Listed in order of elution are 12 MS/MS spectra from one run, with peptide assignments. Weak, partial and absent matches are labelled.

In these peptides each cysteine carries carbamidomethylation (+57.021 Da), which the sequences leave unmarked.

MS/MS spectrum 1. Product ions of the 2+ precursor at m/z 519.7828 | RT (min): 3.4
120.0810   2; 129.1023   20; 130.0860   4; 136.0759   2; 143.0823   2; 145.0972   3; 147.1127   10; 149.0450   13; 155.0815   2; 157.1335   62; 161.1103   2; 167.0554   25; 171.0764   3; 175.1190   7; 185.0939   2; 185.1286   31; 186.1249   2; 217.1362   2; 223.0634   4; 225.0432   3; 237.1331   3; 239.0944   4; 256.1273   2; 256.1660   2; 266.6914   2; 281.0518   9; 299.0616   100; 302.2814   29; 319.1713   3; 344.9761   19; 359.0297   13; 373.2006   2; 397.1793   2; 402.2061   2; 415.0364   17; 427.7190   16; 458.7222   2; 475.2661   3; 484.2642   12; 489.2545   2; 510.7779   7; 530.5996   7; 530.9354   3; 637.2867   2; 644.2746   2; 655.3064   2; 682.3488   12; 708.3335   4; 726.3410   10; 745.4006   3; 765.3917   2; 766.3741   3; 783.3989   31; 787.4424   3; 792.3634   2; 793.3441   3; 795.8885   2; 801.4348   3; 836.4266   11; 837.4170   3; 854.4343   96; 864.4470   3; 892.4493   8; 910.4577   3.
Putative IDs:
* ALATSRYEK - confident, 99%
PTMs: none
Elemental formula: C45H75N13O15
Peak assignments: {"129.1023": "y1-H2O", "130.0860": "y1-NH3", "136.0759": "Y immonium", "147.1127": "y1", "157.1335": "a2", "185.1286": "b2", "256.1660": "b3", "373.2006": "b7-H2O^2", "427.7190": "y7^2", "484.2642": "y8^2", "510.7779": "p-H2O^2", "682.3488": "y5", "745.4006": "b7-H2O", "765.3917": "y6-H2O", "766.3741": "y6-NH3", "783.3989": "y6", "836.4266": "y7-H2O", "837.4170": "y7-NH3", "854.4343": "y7", "892.4493": "b8"}

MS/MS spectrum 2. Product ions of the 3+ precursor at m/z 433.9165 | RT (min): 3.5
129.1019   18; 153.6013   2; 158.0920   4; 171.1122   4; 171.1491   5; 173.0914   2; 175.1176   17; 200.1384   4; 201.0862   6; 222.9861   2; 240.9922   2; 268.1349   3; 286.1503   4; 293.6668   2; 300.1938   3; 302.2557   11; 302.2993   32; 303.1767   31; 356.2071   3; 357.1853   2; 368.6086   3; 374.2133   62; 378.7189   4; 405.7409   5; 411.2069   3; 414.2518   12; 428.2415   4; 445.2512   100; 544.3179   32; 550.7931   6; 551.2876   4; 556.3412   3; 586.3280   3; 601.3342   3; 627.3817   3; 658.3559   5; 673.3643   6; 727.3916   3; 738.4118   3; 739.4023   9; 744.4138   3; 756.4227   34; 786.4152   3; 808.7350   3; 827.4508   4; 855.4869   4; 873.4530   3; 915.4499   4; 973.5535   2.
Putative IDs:
* KAKVEAEVAAGAR - confident, 99%
PTMs: none
Elemental formula: C55H98N18O18
Peak assignments: {"158.0920": "y1-NH3", "171.1122": "internal VA", "173.0914": "internal EA-CO", "175.1176": "y1", "200.1384": "b2", "201.0862": "internal EA", "286.1503": "y3-NH3", "303.1767": "y3", "357.1853": "y4-NH3", "374.2133": "y4", "378.7189": "b7^2", "428.2415": "p-NH3^3", "445.2512": "y5", "544.3179": "y6", "556.3412": "b5", "586.3280": "y12^2", "627.3817": "b6", "673.3643": "y7", "738.4118": "b7-H2O", "739.4023": "b7-NH3", "744.4138": "y8", "756.4227": "b7", "855.4869": "b8", "873.4530": "y9"}

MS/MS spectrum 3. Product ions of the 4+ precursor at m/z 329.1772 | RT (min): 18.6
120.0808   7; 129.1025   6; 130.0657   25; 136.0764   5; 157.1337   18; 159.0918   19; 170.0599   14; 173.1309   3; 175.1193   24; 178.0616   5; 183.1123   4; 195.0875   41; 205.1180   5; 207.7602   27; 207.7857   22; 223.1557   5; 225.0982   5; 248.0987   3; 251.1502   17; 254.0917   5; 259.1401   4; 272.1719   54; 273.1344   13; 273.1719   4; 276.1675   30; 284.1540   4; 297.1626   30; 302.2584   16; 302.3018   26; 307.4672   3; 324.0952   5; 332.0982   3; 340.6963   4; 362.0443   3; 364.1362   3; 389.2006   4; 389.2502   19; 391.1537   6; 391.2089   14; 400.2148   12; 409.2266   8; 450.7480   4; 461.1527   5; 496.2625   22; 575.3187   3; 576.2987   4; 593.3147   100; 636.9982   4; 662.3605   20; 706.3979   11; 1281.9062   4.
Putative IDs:
* LNWGHIPSHPR - confident, 99%
PTMs: none
Elemental formula: C60H88N20O14
Peak assignments: {"159.0918": "W immonium", "175.1193": "y1", "205.1180": "y3^2", "272.1719": "y2", "297.1626": "y5^2", "409.2266": "y3", "450.7480": "y8^2", "496.2625": "y4", "593.3147": "y5", "706.3979": "y6"}

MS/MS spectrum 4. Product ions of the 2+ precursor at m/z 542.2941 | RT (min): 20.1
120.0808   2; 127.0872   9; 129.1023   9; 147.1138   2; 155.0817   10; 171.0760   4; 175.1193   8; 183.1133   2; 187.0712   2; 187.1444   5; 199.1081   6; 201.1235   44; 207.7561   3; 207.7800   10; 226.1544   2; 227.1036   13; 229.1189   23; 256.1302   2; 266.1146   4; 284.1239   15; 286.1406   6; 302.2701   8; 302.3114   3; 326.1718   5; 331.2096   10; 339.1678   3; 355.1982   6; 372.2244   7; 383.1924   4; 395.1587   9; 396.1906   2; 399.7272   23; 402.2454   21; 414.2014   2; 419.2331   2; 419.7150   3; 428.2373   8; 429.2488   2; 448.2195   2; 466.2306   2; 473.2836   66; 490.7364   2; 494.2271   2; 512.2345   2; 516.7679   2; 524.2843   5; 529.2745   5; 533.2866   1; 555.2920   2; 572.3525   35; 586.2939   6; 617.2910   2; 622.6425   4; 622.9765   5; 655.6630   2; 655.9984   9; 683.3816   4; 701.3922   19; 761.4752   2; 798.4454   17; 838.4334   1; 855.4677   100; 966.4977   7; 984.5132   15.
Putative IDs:
* VEGPEVAAGVR - confident, 99%
PTMs: none
Elemental formula: C46H78N14O16
Peak assignments: {"127.0872": "internal GP-CO", "155.0817": "internal GP", "175.1193": "y1", "187.0712": "internal EG", "199.1081": "internal PE-CO", "201.1235": "a2", "227.1036": "internal PE", "229.1189": "b2", "266.1146": "internal EGP-H2O", "284.1239": "internal EGP", "286.1406": "b3", "326.1718": "internal PEV", "331.2096": "y3", "355.1982": "a4", "383.1924": "b4", "399.7272": "y8^2", "402.2454": "y4", "419.2331": "y9-H2O^2", "428.2373": "y9^2", "473.2836": "y5", "494.2271": "b5-H2O", "512.2345": "b5", "533.2866": "p-H2O^2", "572.3525": "y6", "683.3816": "y7-H2O", "701.3922": "y7", "798.4454": "y8", "838.4334": "y9-NH3", "855.4677": "y9", "966.4977": "y10-H2O", "984.5132": "y10"}

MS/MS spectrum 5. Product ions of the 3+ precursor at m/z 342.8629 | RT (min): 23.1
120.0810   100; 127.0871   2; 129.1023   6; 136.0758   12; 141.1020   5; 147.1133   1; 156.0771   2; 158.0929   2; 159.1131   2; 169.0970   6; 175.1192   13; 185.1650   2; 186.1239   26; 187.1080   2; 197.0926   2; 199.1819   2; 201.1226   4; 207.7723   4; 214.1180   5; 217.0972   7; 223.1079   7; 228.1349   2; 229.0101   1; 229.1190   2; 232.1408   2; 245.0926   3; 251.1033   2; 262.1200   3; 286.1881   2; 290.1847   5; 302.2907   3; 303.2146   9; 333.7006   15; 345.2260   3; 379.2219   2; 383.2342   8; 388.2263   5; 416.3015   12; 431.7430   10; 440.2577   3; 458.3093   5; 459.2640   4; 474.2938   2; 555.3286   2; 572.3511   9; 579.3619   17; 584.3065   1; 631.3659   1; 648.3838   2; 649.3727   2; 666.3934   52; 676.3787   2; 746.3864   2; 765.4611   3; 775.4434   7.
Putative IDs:
* FNVSYLKR - confident, 99%
PTMs: none
Elemental formula: C48H75N13O12
Peak assignments: {"120.0810": "F immonium", "136.0758": "Y immonium", "158.0929": "y1-NH3", "159.1131": "internal VS-CO", "169.0970": "internal VS-H2O", "175.1192": "y1", "186.1239": "internal NV-CO", "187.1080": "internal VS", "214.1180": "internal NV", "223.1079": "internal SY-CO", "245.0926": "b2-NH3", "251.1033": "internal SY", "262.1200": "b2", "286.1881": "y2-NH3", "290.1847": "y4^2", "303.2146": "y2", "333.7006": "y5^2", "383.2342": "y6^2", "416.3015": "y3", "431.7430": "y7-NH3^2", "440.2577": "y7^2", "579.3619": "y4", "648.3838": "y5-H2O", "649.3727": "y5-NH3", "666.3934": "y5", "765.4611": "y6"}

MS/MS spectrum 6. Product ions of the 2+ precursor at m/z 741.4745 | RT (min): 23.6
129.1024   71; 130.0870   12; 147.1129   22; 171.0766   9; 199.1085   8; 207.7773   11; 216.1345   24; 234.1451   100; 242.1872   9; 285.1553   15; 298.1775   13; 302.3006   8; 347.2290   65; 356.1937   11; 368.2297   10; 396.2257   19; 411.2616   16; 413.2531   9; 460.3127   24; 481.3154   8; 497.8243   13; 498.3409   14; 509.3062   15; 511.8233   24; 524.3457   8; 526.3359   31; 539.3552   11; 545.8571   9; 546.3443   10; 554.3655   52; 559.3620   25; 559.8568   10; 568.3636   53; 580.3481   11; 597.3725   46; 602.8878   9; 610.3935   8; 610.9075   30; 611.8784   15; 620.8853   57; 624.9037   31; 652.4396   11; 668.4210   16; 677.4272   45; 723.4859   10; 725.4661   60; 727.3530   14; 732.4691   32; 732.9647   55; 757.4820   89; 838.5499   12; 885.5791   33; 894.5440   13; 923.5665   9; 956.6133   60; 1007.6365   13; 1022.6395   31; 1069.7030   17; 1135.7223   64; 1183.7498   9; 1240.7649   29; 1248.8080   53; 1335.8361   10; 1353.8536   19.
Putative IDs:
* KLGNLAKPTVIISK - confident, 99%
PTMs: none
Elemental formula: C68H124N18O18
Peak assignments: {"129.1024": "y1-H2O", "130.0870": "y1-NH3", "147.1129": "y1", "199.1085": "internal PT", "216.1345": "y2-H2O", "234.1451": "y2", "242.1872": "b2", "285.1553": "internal LGN", "298.1775": "internal PTV", "347.2290": "y3", "356.1937": "internal GNLA", "396.2257": "b4-NH3", "411.2616": "internal PTVI", "413.2531": "b4", "460.3127": "y4", "498.3409": "a5", "509.3062": "b5-NH3", "511.8233": "b10^2", "524.3457": "internal PTVII", "526.3359": "b5", "559.3620": "b11-H2O^2", "559.8568": "b11-NH3^2", "568.3636": "b11^2", "580.3481": "b6-NH3", "597.3725": "b6", "611.8784": "y12-H2O^2", "620.8853": "y12^2", "624.9037": "b12^2", "668.4210": "b13^2", "677.4272": "y13^2", "725.4661": "b7", "732.4691": "p-H2O^2", "732.9647": "p-NH3^2", "757.4820": "y7", "885.5791": "y8", "923.5665": "b9", "956.6133": "y9", "1022.6395": "b10", "1069.7030": "y10", "1135.7223": "b11", "1183.7498": "y11", "1240.7649": "y12", "1248.8080": "b12", "1335.8361": "b13", "1353.8536": "y13"}

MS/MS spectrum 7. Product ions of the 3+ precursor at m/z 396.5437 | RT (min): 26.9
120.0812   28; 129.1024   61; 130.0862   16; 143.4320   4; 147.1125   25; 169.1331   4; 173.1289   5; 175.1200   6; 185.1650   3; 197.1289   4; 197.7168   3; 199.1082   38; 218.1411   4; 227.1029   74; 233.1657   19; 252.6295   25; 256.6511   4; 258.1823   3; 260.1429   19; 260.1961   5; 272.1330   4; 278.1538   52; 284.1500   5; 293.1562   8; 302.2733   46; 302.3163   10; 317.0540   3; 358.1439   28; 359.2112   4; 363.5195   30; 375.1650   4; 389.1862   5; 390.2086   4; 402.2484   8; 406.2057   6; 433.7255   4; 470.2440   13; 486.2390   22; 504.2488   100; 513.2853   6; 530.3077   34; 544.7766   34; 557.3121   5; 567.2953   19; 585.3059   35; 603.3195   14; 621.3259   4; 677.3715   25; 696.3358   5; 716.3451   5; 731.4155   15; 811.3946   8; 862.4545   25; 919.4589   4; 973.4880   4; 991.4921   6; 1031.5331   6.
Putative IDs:
* VPEMKVPEMK - confident, 99%
PTMs: none
Elemental formula: C52H90N12O15S2
Peak assignments: {"129.1024": "y1-H2O", "130.0862": "y1-NH3", "147.1125": "y1", "169.1331": "a2", "197.1289": "b2", "199.1082": "internal PE-CO", "227.1029": "internal PE", "252.6295": "y4^2", "260.1429": "y2-H2O", "278.1538": "y2", "284.1500": "b5-H2O^2", "293.1562": "b5^2", "358.1439": "internal PEM", "359.2112": "internal MKV", "363.5195": "y9^3", "389.1862": "y3-H2O", "486.2390": "y4-H2O", "504.2488": "y4", "544.7766": "y9^2", "557.3121": "a5", "567.2953": "b5-H2O", "585.3059": "b5", "603.3195": "y5", "731.4155": "y6", "862.4545": "y7", "973.4880": "y8-H2O", "991.4921": "y8"}

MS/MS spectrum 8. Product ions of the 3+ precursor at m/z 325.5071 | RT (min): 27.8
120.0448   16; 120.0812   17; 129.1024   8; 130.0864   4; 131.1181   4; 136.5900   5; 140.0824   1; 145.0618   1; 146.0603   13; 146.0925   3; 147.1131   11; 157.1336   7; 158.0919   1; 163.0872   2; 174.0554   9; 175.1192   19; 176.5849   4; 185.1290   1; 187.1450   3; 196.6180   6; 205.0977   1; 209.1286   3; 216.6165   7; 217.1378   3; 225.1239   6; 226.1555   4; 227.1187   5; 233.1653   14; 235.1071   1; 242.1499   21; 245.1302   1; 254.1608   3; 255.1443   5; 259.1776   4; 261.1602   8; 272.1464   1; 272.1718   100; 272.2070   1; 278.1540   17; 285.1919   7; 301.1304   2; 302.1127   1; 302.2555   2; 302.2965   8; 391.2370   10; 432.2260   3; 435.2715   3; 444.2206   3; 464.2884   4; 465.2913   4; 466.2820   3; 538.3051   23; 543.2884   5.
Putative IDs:
* GQVFDVGPR - likely, 80%
* something unlisted - unlikely, 20%
Peak assignments: {"120.0812": "F immonium", "136.5900": "y2^2", "158.0919": "a2", "175.1192": "y1", "254.1608": "y2-H2O", "255.1443": "y2-NH3", "272.1464": "y5^2", "272.1718": "y2", "432.2260": "b4", "543.2884": "y5"}

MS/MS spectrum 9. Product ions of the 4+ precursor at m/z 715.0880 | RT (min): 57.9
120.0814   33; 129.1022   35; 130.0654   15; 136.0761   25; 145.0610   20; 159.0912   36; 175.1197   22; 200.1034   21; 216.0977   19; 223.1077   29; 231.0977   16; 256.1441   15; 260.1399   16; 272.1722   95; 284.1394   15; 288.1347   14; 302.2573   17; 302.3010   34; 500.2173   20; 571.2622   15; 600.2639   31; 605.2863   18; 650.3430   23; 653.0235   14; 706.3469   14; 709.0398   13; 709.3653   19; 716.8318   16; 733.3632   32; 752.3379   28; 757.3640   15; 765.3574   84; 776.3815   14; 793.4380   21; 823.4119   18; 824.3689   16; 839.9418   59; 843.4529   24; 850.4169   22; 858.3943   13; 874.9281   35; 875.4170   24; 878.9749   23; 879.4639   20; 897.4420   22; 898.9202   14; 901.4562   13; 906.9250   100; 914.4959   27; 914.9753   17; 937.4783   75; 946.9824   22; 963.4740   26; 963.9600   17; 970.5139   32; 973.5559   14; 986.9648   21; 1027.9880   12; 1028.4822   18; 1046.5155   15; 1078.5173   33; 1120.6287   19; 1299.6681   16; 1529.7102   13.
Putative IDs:
* SGAQATWTELPWPHEKVDGALCM(ox)EK - probable, 90%
PTMs: oxidation on M23
Elemental formula: C125H189N33O40S2
Peak assignments: {"129.1022": "y1-H2O", "145.0610": "b2", "159.0912": "W immonium", "216.0977": "b3", "716.8318": "y12^2", "733.3632": "y13-CH4SO^2", "765.3574": "y13^2", "824.3689": "y7", "858.3943": "y14^2", "874.9281": "y15-CH4SO^2", "906.9250": "y15^2", "963.4740": "y16^2", "1027.9880": "y17^2", "1028.4822": "y17^2 isotope", "1046.5155": "y18-CH4SO^2", "1078.5173": "y18^2", "1529.7102": "y13"}

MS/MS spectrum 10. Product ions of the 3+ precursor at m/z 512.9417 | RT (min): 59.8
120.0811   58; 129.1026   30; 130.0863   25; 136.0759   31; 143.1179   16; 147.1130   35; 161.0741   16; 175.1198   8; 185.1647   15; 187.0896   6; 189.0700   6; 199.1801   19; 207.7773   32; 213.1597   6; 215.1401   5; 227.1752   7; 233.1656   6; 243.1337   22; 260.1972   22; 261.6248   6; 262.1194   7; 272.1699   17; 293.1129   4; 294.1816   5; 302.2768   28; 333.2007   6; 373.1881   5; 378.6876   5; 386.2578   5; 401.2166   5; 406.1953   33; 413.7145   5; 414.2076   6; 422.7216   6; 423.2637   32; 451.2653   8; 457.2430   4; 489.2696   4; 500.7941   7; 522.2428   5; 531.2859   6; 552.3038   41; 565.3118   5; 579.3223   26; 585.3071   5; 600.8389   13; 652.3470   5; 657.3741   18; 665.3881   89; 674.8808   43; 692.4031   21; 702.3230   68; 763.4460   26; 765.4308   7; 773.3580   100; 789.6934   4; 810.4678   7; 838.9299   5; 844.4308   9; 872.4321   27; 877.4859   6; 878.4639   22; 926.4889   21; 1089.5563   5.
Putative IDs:
* GMLREDAVLEYLK - confident, 99%
PTMs: none
Elemental formula: C68H113N17O21S
Peak assignments: {"129.1026": "y1-H2O", "130.0863": "y1-NH3", "136.0759": "Y immonium", "147.1130": "y1", "161.0741": "a2", "185.1647": "internal VL-CO", "189.0700": "b2", "213.1597": "internal VL", "215.1401": "internal LE-CO", "243.1337": "internal LE", "260.1972": "y2", "293.1129": "internal EY", "333.2007": "y5^2", "406.1953": "internal LEY", "423.2637": "y3", "531.2859": "y9-H2O^2", "552.3038": "y4", "665.3881": "y5", "674.8808": "y11^2", "702.3230": "b6", "773.3580": "b7", "844.4308": "a8", "872.4321": "b8"}

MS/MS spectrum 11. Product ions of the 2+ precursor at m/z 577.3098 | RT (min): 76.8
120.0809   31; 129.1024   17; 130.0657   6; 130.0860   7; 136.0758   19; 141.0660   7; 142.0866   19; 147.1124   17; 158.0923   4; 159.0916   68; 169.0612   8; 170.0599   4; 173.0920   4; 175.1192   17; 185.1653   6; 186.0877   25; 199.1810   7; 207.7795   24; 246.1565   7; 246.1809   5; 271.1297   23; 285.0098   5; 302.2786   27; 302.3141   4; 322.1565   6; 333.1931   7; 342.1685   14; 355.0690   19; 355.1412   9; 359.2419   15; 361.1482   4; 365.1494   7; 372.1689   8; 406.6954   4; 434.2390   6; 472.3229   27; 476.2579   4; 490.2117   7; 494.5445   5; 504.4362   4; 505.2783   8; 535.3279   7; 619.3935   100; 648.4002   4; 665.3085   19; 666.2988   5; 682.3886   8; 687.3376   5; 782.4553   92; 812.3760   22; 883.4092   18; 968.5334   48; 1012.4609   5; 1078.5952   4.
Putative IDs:
* ANWYFLLAR - confident, 99%
PTMs: none
Elemental formula: C57H80N14O12
Peak assignments: {"120.0809": "F immonium", "136.0758": "Y immonium", "158.0923": "a2", "159.0916": "W immonium", "169.0612": "b2-NH3", "175.1192": "y1", "186.0877": "b2", "246.1565": "y2", "355.1412": "b3-NH3", "359.2419": "y3", "372.1689": "b3", "472.3229": "y4", "476.2579": "y7-NH3^2", "619.3935": "y5", "782.4553": "y6", "968.5334": "y7"}

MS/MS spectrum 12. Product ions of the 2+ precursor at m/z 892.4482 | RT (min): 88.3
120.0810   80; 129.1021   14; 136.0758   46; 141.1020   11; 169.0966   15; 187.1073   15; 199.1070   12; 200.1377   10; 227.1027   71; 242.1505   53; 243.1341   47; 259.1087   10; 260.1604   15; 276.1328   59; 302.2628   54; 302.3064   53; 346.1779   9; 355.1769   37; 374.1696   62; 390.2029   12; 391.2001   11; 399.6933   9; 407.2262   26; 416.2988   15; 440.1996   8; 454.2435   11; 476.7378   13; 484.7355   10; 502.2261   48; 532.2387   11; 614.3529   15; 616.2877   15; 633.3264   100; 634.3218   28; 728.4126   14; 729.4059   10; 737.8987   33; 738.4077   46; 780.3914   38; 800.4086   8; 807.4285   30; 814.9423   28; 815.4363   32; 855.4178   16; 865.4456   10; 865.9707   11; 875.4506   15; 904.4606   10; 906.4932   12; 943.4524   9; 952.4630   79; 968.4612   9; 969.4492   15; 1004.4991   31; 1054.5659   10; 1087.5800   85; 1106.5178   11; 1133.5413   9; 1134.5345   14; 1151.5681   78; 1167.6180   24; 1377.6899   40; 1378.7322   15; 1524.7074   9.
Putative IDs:
* LTGKDVNFEFPEFQL - probable, 90%
PTMs: none
Elemental formula: C84H122N18O25
Peak assignments: {"120.0810": "F immonium", "242.1505": "y2-H2O", "243.1341": "y2-NH3", "260.1604": "y2", "374.1696": "internal EFP", "390.2029": "y3-NH3", "407.2262": "y3", "502.2261": "internal PEFQ", "614.3529": "b6", "616.2877": "y5-NH3", "633.3264": "y5", "780.3914": "y6", "875.4506": "b8", "1004.4991": "b9", "1133.5413": "b10-H2O", "1134.5345": "b10-NH3", "1151.5681": "b10", "1377.6899": "b12", "1524.7074": "b13"}

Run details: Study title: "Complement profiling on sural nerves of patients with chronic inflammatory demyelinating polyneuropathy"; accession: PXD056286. Biological source: Homo sapiens. The sample: material: sural nerve. Proteins were digested with trypsin. Instrument: Q Exactive HF (fragmentation by HCD).